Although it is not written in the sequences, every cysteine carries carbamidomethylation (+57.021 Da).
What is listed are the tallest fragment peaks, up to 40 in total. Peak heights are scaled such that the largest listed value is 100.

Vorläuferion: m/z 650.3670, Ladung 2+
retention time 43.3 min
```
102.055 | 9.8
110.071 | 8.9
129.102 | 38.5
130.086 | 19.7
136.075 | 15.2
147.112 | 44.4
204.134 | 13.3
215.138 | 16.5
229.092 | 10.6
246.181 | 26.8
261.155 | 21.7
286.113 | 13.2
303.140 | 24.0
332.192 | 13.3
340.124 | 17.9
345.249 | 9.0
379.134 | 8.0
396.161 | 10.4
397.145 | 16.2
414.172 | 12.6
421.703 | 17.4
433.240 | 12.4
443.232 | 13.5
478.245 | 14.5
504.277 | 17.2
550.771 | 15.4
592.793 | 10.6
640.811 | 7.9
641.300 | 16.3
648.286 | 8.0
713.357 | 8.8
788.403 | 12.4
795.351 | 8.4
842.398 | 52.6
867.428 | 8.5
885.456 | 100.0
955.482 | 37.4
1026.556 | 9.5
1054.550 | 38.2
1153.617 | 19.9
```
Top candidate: RTSAPAEEIVVK
Conf.: fairly high
Could also be: none
Precursor mass error: +0.0 ppm | Backbone bonds with an ion: 5 of 11 | Residues the ladder does not order: R1-E7
Annotated peaks: E immonium 102.055; y1-H2O+ 129.102; y1-NH3+ 130.086; y1+ 147.112; y2+ 246.181; y3+ 345.249; b8++ 421.703; b9++ 478.245; b7+ 713.357; b8+ 842.398; b9+ 955.482; a10+ 1026.556; b10+ 1054.550; b11+ 1153.617

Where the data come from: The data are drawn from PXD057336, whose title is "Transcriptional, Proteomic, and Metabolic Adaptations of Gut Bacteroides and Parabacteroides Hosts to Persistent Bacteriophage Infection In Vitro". The protease here was trypsin. Tandem mass spectra were obtained on Orbitrap Exploris 480 by means of HCD fragmentation.